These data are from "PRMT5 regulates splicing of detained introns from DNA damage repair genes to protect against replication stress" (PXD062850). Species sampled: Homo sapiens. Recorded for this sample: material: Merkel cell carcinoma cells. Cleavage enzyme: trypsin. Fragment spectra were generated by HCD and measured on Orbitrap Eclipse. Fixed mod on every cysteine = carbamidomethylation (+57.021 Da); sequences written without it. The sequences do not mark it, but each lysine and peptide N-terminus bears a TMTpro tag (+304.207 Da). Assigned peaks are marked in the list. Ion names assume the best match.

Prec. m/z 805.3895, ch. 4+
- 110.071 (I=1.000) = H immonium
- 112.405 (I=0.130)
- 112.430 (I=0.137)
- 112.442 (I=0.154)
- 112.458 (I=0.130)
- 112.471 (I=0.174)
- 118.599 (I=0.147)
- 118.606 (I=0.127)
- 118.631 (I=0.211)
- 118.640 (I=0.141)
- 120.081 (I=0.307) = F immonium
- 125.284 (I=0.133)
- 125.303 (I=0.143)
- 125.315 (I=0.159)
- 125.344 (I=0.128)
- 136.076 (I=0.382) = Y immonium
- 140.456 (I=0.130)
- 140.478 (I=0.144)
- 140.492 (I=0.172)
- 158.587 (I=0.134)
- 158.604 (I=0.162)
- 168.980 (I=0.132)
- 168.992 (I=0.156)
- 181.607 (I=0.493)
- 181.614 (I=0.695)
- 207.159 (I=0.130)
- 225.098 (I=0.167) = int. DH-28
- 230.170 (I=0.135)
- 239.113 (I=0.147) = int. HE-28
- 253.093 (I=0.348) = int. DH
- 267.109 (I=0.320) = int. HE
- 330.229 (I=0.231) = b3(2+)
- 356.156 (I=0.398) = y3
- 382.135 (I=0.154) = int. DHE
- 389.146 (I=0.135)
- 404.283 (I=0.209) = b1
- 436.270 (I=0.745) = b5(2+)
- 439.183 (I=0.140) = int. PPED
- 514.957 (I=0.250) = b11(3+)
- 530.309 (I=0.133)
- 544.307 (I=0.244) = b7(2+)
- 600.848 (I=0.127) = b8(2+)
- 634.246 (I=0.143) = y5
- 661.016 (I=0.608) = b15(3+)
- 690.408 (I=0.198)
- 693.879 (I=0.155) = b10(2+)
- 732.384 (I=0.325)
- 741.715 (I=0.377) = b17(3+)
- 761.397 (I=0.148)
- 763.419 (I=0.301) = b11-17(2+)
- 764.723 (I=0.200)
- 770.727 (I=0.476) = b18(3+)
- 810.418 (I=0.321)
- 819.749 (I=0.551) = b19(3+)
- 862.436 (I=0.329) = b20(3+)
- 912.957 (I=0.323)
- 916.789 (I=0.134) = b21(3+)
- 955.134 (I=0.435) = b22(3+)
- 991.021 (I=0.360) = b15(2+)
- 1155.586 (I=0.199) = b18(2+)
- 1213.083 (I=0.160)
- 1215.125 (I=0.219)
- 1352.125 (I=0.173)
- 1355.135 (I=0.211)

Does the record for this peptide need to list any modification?
No reportable modification.

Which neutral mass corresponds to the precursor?
3217.529 Da, i.e. (m/z − 1.00728) × 4.

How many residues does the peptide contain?
The peptide has 25 residues.

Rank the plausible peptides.
VVRPDSELGERPPEDNQSFQYDHEA
P(correct): 99%

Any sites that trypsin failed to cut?
Zero.